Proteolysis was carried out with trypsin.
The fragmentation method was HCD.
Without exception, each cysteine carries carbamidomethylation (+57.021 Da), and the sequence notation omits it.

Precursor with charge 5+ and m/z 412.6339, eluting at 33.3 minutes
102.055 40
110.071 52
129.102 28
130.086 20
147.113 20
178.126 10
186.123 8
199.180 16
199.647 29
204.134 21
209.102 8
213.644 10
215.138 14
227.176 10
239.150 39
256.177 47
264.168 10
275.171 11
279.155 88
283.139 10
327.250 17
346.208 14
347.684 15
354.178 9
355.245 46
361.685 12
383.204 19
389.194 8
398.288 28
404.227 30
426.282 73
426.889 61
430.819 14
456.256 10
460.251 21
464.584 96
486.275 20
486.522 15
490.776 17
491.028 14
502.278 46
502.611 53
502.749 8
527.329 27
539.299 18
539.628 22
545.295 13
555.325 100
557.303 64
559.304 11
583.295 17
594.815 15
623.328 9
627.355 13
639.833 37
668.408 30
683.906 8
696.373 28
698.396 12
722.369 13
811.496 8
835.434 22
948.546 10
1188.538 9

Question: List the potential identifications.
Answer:
- VRVAELLLERDAHPNAAGK [near certain]

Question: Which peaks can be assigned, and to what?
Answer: {"E immonium": 102.055, "H immonium": 110.071, "y1-18": 129.102, "y1-17": 130.086, "y1": 147.113, "b3(2+)": 178.126, "y2-18": 186.123, "LL-28 internal": 199.180, "y2": 204.134, "AH internal": 209.102, "b4(2+)": 213.644, "LL internal": 227.176, "b2-17": 239.150, "b2": 256.177, "y3": 275.171, "y6(2+)": 279.155, "PNA internal": 283.139, "a3": 327.250, "y4": 346.208, "y7(2+)": 347.684, "PNAA internal": 354.178, "b3": 355.245, "y8(2+)": 383.204, "y11(3+)": 389.194, "a4": 398.288, "b4": 426.282, "y12(3+)": 426.889, "RVAE internal": 456.256, "y5": 460.251, "y13(3+)": 464.584, "y14(3+)": 502.278, "y14(3+) M+1": 502.611, "a5": 527.329, "y15(3+)": 545.295, "b5": 555.325, "y6": 557.303, "y12(2+)": 639.833, "b6": 668.408, "y13(2+)": 696.373}

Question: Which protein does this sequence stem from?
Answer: Ankyrin-1 (ANK1, P16157), residues 549 to 567.

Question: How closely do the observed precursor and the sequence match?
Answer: m/z (calc) = 412.6340; error = -0.1 ppm.

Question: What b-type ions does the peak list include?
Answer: b2, b3, b4, b5 and b6.

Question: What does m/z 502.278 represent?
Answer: Ion: y14(3+). m/z: 502.278. Corresponds to the last 14 residues (LLLERDAHPNAAGK), charge 3+.